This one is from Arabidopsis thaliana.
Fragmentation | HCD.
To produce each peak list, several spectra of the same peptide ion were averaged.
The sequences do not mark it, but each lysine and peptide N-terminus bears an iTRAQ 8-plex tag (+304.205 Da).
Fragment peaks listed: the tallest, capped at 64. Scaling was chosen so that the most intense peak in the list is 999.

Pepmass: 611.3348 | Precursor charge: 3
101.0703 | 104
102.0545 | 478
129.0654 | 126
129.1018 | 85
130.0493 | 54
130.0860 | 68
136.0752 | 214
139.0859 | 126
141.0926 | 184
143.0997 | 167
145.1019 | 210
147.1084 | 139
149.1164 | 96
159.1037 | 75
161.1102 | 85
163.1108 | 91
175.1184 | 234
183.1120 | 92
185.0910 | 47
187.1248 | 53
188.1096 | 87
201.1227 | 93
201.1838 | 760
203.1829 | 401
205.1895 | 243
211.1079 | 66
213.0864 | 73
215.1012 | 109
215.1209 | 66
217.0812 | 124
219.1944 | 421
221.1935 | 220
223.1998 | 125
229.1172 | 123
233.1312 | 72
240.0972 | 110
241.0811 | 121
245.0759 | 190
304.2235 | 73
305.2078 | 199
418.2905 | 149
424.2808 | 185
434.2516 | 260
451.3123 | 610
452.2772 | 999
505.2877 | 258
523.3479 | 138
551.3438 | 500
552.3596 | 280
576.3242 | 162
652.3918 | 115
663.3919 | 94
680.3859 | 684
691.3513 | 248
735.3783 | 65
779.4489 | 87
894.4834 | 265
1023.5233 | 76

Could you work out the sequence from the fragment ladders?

The 3+ precursor at m/z 611.3348 corresponds to a neutral mass of 1830.983 Da.

b ladder, read from the N-terminal end, beginning with a proton (1.007):
b1 452.2772: +451.2699 = F with the terminal +304.21
b2 551.3438: +99.0666 = V
b3 680.3859: +129.0421 = E
b4 779.4489: +99.0630 = V
b5 894.4834: +115.0345 = D
b6 1023.5233: +129.0399 = E
Taking water and the last b ion from MH+ leaves 790.46 = a gap, left open

Result: FVEVDE[790.46 Da], incomplete where a mass is shown.

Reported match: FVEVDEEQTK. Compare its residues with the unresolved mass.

EQTK(+304.21) accounts for the 790.46 gap (calc. 790.449).
Total: 1830.982 Da calculated, 1830.983 Da from the precursor.

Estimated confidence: 0.99
Annotation:
- y1, 451.3123
- y2, 552.3596
- b1, 452.2772
- b2, 551.3438
- b3, 680.3859
- b4, 779.4489
- b5, 894.4834
- b6, 1023.5233
- y3-NH3, 663.3919
- a1, 424.2808
- a2, 523.3479
- a3, 652.3918
- Q immonium, 101.0703
- E immonium, 102.0545
- intact tag, 305.2078